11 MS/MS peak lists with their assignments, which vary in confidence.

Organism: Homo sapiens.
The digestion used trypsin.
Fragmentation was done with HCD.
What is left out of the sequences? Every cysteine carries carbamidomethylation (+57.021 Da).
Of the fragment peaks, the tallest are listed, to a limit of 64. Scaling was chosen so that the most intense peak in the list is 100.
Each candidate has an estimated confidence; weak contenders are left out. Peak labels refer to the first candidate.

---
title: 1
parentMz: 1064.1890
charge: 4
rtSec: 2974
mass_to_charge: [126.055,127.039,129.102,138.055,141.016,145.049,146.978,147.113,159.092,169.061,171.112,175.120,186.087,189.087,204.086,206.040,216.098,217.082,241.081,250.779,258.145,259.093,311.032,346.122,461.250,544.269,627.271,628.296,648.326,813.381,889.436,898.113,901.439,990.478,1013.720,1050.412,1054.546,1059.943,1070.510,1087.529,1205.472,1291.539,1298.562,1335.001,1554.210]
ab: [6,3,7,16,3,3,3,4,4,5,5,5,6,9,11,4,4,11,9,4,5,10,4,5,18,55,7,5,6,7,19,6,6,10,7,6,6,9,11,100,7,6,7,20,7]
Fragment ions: y1+ +K at 147.113; y3+ +WQ at 461.250; y7+ at 889.436; y8+ +T at 990.478; y9+ +P at 1087.529; y9++ at 544.269; b2+ +SE at 217.082; b3+ +E at 346.122; y1-H2O+ at 129.102; y2-NH3+ at 258.145; y9-NH3+ at 1070.510; y11-NH3++ at 628.296; a2+ at 189.087; internal GQ at 186.087; internal EE-H2O at 241.081; internal EE at 259.093; imm(W) at 159.092
Proposed peptide: SEEEEEEEEKEEEEEEEKEEEEGQGQPTGNAWWQK at M+1 (60%)

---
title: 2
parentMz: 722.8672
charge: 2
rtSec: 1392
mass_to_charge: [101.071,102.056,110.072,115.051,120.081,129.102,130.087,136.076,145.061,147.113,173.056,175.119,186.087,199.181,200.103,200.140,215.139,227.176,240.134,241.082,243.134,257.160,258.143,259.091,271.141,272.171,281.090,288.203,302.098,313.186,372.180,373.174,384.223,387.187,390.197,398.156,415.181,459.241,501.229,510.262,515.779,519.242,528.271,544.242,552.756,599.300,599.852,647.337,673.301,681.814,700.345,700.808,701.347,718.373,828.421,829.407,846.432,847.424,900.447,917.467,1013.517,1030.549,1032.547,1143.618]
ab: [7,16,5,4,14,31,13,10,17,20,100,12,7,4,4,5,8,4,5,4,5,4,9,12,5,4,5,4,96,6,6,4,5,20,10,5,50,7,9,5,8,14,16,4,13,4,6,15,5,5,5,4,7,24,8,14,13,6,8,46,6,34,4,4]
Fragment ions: y1+ +K at 147.113; y3+ +NE at 390.197; y4+ +E at 519.242; y5+ +K at 647.337; y6+ +A at 718.373; y7+ +Q at 846.432; y8+ +A at 917.467; y8++ at 459.241; y9+ +L at 1030.549; y9++ at 515.779; b1+ +[Carbamyl]-E at 173.056; b2+ +E at 302.098; b3+ +I at 415.181; b4+ +L at 528.271; b5+ +A at 599.300; y1-H2O+ at 129.102; y1-NH3+ at 130.087; y2-H2O+ at 258.143; y3-NH3+ at 373.174; y4-H2O+ at 501.229; y6-NH3+ at 701.347; y7-H2O+ at 828.421; y7-NH3+ at 829.407; y8-NH3+ at 900.447; y9-NH3+ at 1013.517; b4-H2O+ at 510.262; a1+ at 145.061; a3+ at 387.187; internal IL-CO at 199.181; internal AQ at 200.103; internal AK at 200.140; internal EI-CO at 215.139; internal IL at 227.176; internal EI at 243.134; internal AQA at 271.141; internal LAQ at 313.186; internal LAQA at 384.223; imm(Q) at 101.071; imm(E) at 102.056
Proposed peptide: [Carbamyl]-EEILAQAKENEK (99%)
Matched intensity: 81%
Residues whose order the peaks leave open: N10-E11

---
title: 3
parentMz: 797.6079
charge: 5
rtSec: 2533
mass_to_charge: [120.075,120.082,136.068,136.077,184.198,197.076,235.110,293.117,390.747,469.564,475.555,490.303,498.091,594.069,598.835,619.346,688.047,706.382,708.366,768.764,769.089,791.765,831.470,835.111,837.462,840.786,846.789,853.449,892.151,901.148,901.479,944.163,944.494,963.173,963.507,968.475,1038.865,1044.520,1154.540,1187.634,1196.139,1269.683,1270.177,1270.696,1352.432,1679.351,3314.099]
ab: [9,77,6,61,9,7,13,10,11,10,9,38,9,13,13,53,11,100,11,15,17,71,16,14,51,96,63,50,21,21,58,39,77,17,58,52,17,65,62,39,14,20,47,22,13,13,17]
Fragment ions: y4+ at 490.303; y5+ +E at 619.346; y6+ +S at 706.382; y7+ +F at 853.449; y8+ +D at 968.475; y10+ +GE at 1154.540; b18+++ at 688.047; b20+++ +IE at 768.764; b21++ +S at 1196.139; b22++ +F at 1269.683; b22+++ at 846.789; b23+++ +Y at 901.148; b24+++ +E at 944.163; b25+++ +G at 963.173; b27+++ +ED at 1044.520; b21-NH3++ at 1187.634; internal SF at 235.110; internal YE at 293.117; imm(F) at 120.082; imm(Y) at 136.077; b23+++ isotope at 901.479; b24+++ isotope at 944.494; b22++ isotope at 1270.177
Proposed peptide: EVEKAKRALSSQHQARIEIESFYEGEDFSETLTR (90%)
Matched intensity: 65%
Residues whose order the peaks leave open: E1-E18, I19-E20, T31-R34

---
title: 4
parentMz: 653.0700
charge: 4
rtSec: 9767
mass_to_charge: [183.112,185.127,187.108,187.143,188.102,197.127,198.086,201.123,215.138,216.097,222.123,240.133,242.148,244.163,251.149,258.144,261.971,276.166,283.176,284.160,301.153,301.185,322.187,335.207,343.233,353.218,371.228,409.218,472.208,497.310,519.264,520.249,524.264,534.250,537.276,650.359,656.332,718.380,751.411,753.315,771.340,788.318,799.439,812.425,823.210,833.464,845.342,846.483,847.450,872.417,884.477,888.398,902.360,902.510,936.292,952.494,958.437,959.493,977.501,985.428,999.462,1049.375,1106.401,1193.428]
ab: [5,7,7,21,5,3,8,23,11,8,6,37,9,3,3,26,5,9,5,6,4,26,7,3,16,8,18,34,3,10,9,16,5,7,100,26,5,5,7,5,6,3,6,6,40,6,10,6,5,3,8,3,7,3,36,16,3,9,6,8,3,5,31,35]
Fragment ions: y2+ +FR at 322.187; y3+ +S at 409.218; y4+ +Q at 537.276; y5+ +L at 650.359; y6+ +T at 751.411; b2+ +EK at 258.144; b3+ +L at 371.228; b14++ at 872.417; y4-H2O+ at 519.264; y4-NH3+ at 520.249; y9-H2O++ at 524.264; b2-H2O+ at 240.133; b3-H2O+ at 353.218; a3+ at 343.233; internal TL-CO at 187.143; internal NT-CO at 188.102; internal TL-H2O at 197.127; internal NT-H2O at 198.086; internal TL at 215.138; internal NT at 216.097; internal LQ at 242.148
Proposed peptide: EKLQEEMLQREEAENTLQSFR at M+1 (70%); or EKLQEEMLQREEAEN[Deamidated]TLQSFR (10%); or EKLQEEMLQ[Deamidated]REEAENTLQSFR (5%)

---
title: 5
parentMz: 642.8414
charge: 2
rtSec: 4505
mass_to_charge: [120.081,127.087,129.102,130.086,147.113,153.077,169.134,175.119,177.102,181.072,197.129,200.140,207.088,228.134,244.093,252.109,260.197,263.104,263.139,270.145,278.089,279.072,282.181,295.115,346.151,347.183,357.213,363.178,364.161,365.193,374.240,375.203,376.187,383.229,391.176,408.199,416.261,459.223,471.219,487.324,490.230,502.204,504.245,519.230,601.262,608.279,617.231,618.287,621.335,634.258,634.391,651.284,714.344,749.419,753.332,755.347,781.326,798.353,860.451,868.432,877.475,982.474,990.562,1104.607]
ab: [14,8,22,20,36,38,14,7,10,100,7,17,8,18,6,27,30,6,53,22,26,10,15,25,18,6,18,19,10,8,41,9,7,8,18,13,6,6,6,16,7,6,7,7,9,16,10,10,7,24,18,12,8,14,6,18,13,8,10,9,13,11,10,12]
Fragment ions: y1+ +K at 147.113; y2+ +I at 260.197; y3+ +N at 374.240; y4+ +I at 487.324; y5+ +F at 634.391; y6+ +D at 749.419; y7+ +Q at 877.475; y8+ +L at 990.562; y9+ +N at 1104.607; b1+ +[Carbamyl]-H at 181.072; b2+ +N at 295.115; b3+ +L at 408.199; b5+ +QD at 651.284; b6+ +F at 798.353; y1-H2O+ at 129.102; y1-NH3+ at 130.086; y3-NH3+ at 357.213; y7-NH3+ at 860.451; b2-NH3+ at 278.089; b3-NH3+ at 391.176; b4-NH3+ at 519.230; b5-NH3+ at 634.258; b6-NH3+ at 781.326; a1+ at 153.077; internal NL-CO at 200.140; internal NL at 228.134; internal QD at 244.093; internal DF at 263.104; internal FIN at 375.203; internal DFI at 376.187; internal NLQD at 471.219; internal DFIN at 490.230; internal LQDF at 504.245; imm(F) at 120.081
Proposed peptide: [Carbamyl]-HNLQDFINIK (99%)
Matched intensity: 63%
Residues whose order the peaks leave open: none

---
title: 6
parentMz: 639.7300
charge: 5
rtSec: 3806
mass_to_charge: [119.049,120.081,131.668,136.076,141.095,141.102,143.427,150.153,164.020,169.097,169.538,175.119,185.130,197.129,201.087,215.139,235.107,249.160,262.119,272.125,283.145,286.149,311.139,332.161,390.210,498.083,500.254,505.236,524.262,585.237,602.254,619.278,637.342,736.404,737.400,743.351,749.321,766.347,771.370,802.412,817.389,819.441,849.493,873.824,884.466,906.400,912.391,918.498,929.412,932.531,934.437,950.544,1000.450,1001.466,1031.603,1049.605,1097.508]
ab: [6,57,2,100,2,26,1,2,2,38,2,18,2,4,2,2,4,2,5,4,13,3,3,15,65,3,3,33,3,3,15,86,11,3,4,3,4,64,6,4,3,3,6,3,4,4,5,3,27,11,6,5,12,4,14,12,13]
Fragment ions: y1+ +R at 175.119; y3+ +SQ at 390.210; y4+ +D at 505.236; y5+ +N at 619.278; y6+ +F at 766.347; y7+ +Y at 929.412; y8+ +A at 1000.450; y9+ +P at 1097.508; y2-NH3+ at 286.149; y5-NH3+ at 602.254; y6-NH3+ at 749.321; y7-NH3+ at 912.391; b12-H2O++ at 637.342; b17-NH3++ at 884.466; internal PA-CO at 141.102; internal PA at 169.097; internal IA at 185.130; internal VP at 197.129; internal AE at 201.087; internal IT at 215.139; internal AY at 235.107; internal FN at 262.119; internal AEA at 272.125; internal YF-CO at 283.145; internal YF at 311.139; internal PAY at 332.161; imm(F) at 120.081; imm(Y) at 136.076
Proposed peptide: MKEIAEAYLGGKVHSAVITVPAYFNDSQR (90%)
Matched intensity: 84%
Residues whose order the peaks leave open: M1-V20, S27-Q28

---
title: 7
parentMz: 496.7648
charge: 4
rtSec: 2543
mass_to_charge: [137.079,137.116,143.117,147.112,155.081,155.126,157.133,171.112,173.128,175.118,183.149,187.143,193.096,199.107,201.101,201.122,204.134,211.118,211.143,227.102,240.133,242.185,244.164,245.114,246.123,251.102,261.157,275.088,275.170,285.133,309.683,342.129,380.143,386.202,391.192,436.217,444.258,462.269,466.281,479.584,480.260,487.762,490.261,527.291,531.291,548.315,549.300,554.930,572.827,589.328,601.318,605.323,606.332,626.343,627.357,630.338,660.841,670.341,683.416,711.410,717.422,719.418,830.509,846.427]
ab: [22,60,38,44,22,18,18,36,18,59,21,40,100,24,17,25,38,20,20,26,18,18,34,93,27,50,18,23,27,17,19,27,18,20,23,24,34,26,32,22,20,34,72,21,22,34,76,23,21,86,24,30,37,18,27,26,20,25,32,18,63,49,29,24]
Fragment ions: y1+ +K at 147.112; y2+ +G at 204.134; y3+ +A at 275.170; y5+ +SQ at 490.261; y6+ +V at 589.328; y7+ +K at 717.422; y8+ +L at 830.509; y9++ +T at 466.281; y11++ +DY at 605.323; b4+ at 462.269; b5+ +S at 549.300; y4-NH3+ at 386.202; y12-H2O++ at 660.841; b4-H2O+ at 444.258; b5-H2O+ at 531.291; b15-H2O++ at 846.427; a2+ at 193.096; internal PED at 342.129; internal DYT at 380.143
Proposed peptide: GYKLSPEDYTLKVSQAGK (99%)
Matched intensity: 38%
Residues whose order the peaks leave open: G1-L4, P6-E7, D8-Y9, S14-Q15

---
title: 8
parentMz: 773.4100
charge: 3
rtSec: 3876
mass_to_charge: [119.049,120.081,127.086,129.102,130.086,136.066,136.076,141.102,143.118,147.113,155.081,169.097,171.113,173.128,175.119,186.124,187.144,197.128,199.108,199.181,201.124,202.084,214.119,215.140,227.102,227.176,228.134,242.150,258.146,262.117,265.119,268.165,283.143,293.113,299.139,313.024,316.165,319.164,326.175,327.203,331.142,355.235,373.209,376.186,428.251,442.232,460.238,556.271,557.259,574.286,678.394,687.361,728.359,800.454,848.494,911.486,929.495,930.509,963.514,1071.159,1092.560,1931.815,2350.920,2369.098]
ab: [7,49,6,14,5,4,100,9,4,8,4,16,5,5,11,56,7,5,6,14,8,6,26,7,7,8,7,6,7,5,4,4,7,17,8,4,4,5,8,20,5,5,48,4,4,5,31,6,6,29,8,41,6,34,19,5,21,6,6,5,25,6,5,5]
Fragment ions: y1+ +K at 147.113; y3+ +PE at 373.209; y4+ +S at 460.238; y5+ +N at 574.286; y7+ +IL at 800.454; y8+ +E at 929.495; y9+ +Y at 1092.560; b2+ +LG at 171.113; b4+ +LA at 355.235; y1-H2O+ at 129.102; y1-NH3+ at 130.086; y2-H2O+ at 258.146; y4-H2O+ at 442.232; y5-H2O+ at 556.271; y5-NH3+ at 557.259; y8-H2O+ at 911.486; a2+ at 143.118; internal PE-CO at 199.108; internal IL-CO at 199.181; internal NS at 202.084; internal PE at 227.102; internal IL at 227.176; internal LN at 228.134; internal GLA at 242.150; internal NF at 262.117; internal YE-CO at 265.119; internal YE at 293.113; internal ILNS at 428.251; imm(F) at 120.081; imm(Y) at 136.076
Proposed peptide: LGLALNFSVFYYEILNSPEK at M+1 (90%)
Matched intensity: 59%
Residues whose order the peaks leave open: L1-G2, L3-A4, L5-Y11, P18-E19

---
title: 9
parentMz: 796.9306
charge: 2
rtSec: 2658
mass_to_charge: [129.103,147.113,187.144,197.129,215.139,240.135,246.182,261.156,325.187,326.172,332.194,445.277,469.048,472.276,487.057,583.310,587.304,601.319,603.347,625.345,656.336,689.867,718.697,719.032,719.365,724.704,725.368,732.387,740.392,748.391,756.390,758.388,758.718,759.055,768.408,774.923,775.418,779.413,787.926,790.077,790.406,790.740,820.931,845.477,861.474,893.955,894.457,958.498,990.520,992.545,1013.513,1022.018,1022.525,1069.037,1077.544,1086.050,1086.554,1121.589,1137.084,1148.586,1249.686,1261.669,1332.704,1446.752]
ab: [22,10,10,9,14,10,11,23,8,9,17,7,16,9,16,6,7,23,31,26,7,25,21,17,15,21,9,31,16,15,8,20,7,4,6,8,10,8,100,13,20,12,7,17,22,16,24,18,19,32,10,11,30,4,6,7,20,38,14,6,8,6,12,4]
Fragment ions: y1+ +K at 147.113; y2+ +N at 261.156; y3+ +A at 332.194; y4+ +L at 445.277; y6+ +GT at 603.347; y7+ +E at 732.387; y8+ +I at 845.477; y9+ +F at 992.545; y10+ +E at 1121.589; y11+ +K at 1249.686; y11++ at 625.345; y12++ +E at 689.867; y13++ +T at 740.392; b2+ +LT at 215.139; b4+ +EK at 472.276; b5+ +E at 601.319; b6+ +F at 748.391; b7+ +I at 861.474; b8+ +E at 990.520; b10+ +GT at 1148.586; b11+ +L at 1261.669; b12+ +A at 1332.704; b13+ +N at 1446.752; y1-H2O+ at 129.103; b2-H2O+ at 197.129; b3-H2O+ at 326.172; b5-H2O+ at 583.310; a2+ at 187.144; precursor-H2O++ at 787.926
Proposed peptide: LTEKEFIEGTLANK (99%)
Matched intensity: 56%
Residues whose order the peaks leave open: G9-T10

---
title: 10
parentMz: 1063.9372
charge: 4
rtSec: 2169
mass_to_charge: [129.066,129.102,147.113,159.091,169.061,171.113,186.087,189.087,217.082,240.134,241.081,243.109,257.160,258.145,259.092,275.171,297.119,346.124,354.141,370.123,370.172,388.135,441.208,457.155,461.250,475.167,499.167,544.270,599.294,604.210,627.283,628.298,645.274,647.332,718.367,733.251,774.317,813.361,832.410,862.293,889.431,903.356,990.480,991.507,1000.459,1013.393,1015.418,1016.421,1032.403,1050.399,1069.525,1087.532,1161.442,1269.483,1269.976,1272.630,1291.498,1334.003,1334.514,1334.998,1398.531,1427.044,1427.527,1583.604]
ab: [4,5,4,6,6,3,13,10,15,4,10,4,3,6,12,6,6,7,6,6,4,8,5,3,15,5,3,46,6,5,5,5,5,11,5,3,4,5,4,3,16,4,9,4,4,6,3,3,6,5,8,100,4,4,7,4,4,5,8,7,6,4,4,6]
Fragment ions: y1+ +K at 147.113; y2+ +Q at 275.171; y3+ +W at 461.250; y4+ +W at 647.332; y5+ +A at 718.367; y6+ +N at 832.410; y7+ +G at 889.431; y8+ +T at 990.480; y9+ +P at 1087.532; y9++ at 544.270; b2+ +SE at 217.082; b3+ +E at 346.124; b4+ +E at 475.167; b5+ +E at 604.210; b6+ +E at 733.251; b7+ +E at 862.293; b20++ at 1269.483; b21++ +E at 1334.003; b22++ +E at 1398.531; b23++ +G at 1427.044; b25+++ +QG at 1013.393; b26++ +Q at 1583.604; y1-H2O+ at 129.102; y2-H2O+ at 257.160; y2-NH3+ at 258.145; y9-H2O+ at 1069.525; y10-H2O++ at 599.294; y11-NH3++ at 628.298; b4-H2O+ at 457.155; a2+ at 189.087; internal GQ at 186.087; internal EE-H2O at 241.081; internal GQG at 243.109; internal EE at 259.092; internal EEE-H2O at 370.123; internal PTGN at 370.172; internal EEE at 388.135; internal PTGNA at 441.208; imm(W) at 159.091; b20++ isotope at 1269.976; b21++ isotope at 1334.514
Proposed peptide: SEEEEEEEEKEEEEEEEKEEEEGQGQPTGNAWWQK (99%)
Matched intensity: 80%
Residues whose order the peaks leave open: S1-E2, E8-E20, Q24-G25

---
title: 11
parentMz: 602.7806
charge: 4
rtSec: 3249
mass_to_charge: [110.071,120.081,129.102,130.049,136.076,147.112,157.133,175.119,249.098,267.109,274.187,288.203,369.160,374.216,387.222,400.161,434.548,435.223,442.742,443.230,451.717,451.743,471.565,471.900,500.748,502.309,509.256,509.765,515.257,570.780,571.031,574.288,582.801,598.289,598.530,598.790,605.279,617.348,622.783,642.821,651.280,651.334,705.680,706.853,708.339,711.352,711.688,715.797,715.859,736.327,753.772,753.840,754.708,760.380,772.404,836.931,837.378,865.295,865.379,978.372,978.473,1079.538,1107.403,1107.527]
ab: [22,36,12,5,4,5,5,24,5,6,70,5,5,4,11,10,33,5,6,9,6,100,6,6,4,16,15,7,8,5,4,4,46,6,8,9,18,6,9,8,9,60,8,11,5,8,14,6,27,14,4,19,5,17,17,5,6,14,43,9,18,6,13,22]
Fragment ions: y1+ +R at 175.119; y3+ +AQ at 374.216; y4+ +K at 502.309; y6++ +RD at 387.222; y7++ +E at 451.743; y8++ +D at 509.256; y10+++ +HF at 434.548; y12+++ +LE at 515.257; b1+ +[Acetyl]-S at 130.049; y7-H2O++ at 442.742; y7-NH3++ at 443.230; y8-NH3++ at 500.748; precursor-NH3++++ at 598.530; internal EH-H2O at 249.098; internal EH at 267.109; internal HFD at 400.161; imm(H) at 110.071; imm(F) at 120.081
Proposed peptide: [Acetyl]-SFGRDMELEHFDERDKAQR (99%)
Matched intensity: 34%
Residues whose order the peaks leave open: F2-E7, L8-E9, H10-F11, R14-D15, A17-Q18